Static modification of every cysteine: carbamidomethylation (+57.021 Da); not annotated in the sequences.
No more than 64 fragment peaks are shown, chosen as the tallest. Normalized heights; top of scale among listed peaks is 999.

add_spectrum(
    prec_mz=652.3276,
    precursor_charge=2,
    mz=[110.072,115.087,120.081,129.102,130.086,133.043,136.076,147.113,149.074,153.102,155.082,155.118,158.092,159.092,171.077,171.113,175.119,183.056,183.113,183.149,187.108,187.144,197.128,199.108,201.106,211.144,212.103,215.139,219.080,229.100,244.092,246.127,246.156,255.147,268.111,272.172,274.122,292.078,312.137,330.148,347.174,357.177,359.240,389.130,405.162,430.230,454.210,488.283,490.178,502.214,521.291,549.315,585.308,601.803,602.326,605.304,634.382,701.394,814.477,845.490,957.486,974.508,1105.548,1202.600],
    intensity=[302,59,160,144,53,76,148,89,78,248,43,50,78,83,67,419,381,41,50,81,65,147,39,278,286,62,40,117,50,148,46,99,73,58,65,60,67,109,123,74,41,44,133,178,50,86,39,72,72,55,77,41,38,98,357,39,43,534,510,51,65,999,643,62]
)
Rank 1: TPMCLVNELAR 99%
Modifications: only the fixed ones
Theoretical neutral mass: 1302.6424 Da
Precursor error: -1.4 ppm
Backbone bonds with an ion: 10 of 10
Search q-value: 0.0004
Neutral mass: 1302.641 Da
Assignments: 133.043 is immonium C(cam); 158.092 is y1-NH3; 171.113 is a2; 175.119 is y1; 199.108 is b2; 201.106 is internal PM-CO; 229.100 is internal PM; 244.092 is internal NE; 246.127 is internal CL-CO; 246.156 is y2; 274.122 is internal CL; 292.078 is internal MC; 312.137 is b3-H2O; 330.148 is b3; 357.177 is internal NEL; 359.240 is y3; 389.130 is internal PMC; 405.162 is internal MCL; 488.283 is y4; 490.178 is b4; 502.214 is internal PMCL; 601.803 is y10^2+; 602.326 is y5; 701.394 is y6; 814.477 is y7; 957.486 is y8-NH3; 974.508 is y8; 1105.548 is y9; 1202.600 is y10

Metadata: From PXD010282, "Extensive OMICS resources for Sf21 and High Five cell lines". The study's record names Spodoptera frugiperda and Trichoplusia ni. The protease here was trypsin. Multiply charged fragments may be listed at their singly charged m/z, since the data were charge-deconvoluted.